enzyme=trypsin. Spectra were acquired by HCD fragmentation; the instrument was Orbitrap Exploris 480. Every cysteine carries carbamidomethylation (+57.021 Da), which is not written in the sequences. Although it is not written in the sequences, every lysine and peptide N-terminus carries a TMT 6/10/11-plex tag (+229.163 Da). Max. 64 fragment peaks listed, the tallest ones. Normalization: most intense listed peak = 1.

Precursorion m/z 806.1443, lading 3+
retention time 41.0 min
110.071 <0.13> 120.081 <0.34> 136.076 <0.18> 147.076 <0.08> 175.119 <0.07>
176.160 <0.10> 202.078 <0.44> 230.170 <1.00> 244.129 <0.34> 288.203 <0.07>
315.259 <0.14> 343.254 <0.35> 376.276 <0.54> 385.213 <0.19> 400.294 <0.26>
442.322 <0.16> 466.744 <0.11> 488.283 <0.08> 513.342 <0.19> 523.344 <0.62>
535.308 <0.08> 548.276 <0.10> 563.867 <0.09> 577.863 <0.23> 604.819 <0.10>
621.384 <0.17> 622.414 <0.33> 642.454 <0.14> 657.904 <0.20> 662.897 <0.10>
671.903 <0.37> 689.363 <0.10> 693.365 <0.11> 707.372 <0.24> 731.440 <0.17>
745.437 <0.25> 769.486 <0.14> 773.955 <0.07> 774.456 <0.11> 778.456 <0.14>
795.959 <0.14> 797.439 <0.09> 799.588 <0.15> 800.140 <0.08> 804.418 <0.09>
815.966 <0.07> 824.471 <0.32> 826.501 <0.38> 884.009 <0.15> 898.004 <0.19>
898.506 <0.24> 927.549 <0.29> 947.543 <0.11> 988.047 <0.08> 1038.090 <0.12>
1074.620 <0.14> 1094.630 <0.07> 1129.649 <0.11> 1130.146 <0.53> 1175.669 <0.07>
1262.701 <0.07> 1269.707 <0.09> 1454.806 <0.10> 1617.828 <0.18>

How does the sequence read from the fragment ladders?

The precursor has m/z 806.1443 and charge 3+, which gives a neutral mass of 2415.411 Da.

Starting from water plus a proton (19.018), the y series reads from the C-terminus:
y1 376.276: +357.258 = K(+229.16)
y2 523.344: +147.068 = F
y3 622.414: +99.070 = V
y4 769.486: +147.072 = F
y5 826.501: +57.015 = G
y6 927.549: +101.048 = T
y7 1074.620: +147.071 = F
y8 1175.669: +101.049 = T
y9 1262.701: +87.032 = S
y? 1617.828: +355.127 = unidentified residues
Beyond the last y ion, up to the whole peptide (MH+): 798.59 = unidentified residues

b series | from N-terminus | start H+ (1.007):
b1 343.254: +342.247 = L/I with the terminal +229.16
b2 442.322: +99.068 = V
b3 799.588: +357.266 = K(+229.16)

Reading, N- to C-terminus: LVK(355.127 Da)STFTGFVFK (unresolved stretches are given as masses). Read L as L or I.

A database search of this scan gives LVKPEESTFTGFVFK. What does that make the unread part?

PEE accounts for the 355.127 gap (calc. 355.138).
Calculated mass 2415.402 Da; observed 2415.411 Da.

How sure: high
Fragment annotation: 120.081 is imm. F | 230.170 is cleaved tag | 315.259 is a1 | 343.254 is b1 | 376.276 is y1 | 400.294 is b3^2 | 442.322 is b2 | 513.342 is b5^2 | 523.344 is y2 | 577.863 is b6^2 | 621.384 is b7^2 | 622.414 is y3 | 662.897 is b8-H2O^2 | 671.903 is b8^2 | 745.437 is b9^2 | 769.486 is y4 | 795.959 is b10^2 | 799.588 is b3 | 800.140 is p-H2O^3 | 815.966 is b11-NH3^2 | 824.471 is b11^2 | 826.501 is y5 | 898.004 is b12^2 | 898.506 is b12^2 iso1 | 927.549 is y6 | 947.543 is b13^2 | 988.047 is y13^2 | 1074.620 is y7 | 1175.669 is y8 | 1262.701 is y9 | 1617.828 is y12